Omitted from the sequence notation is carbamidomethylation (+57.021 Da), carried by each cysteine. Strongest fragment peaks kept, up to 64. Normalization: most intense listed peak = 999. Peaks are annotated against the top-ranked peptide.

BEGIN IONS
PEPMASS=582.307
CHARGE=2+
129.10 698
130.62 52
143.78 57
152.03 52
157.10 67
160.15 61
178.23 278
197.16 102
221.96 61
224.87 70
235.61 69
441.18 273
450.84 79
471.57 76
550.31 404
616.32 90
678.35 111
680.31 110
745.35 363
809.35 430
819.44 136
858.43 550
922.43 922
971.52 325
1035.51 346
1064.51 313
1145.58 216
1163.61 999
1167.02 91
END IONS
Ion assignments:
mz,ion
550.31,prec-CH4SO 2+
680.31,y5
809.35,y6
858.43,y7-CH4SO
922.43,y7
971.52,y8-CH4SO
1035.51,y8
1163.61,prec
Top hit: KLIETQM[Oxidation]ER (0.99)
Molecular formula: C48H86N14O17S; Theoretical neutral mass: 1162.6016 Da; Explained intensity: 55%; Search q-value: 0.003; Precursor neutral mass: 1162.599 Da; Order not shown by the fragments: T5-R9

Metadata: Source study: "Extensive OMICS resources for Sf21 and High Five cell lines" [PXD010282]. The study's record names Spodoptera frugiperda and Trichoplusia ni. Experimental condition: strain: High Five; material: cells; extract: tryptic peptides, high pH reversed-phase prefractionated; method: MaxQuant Andromeda peak list, HCD FTMS. The digestion used trypsin. Charge deconvolution was applied to those fragments whose charge was readable.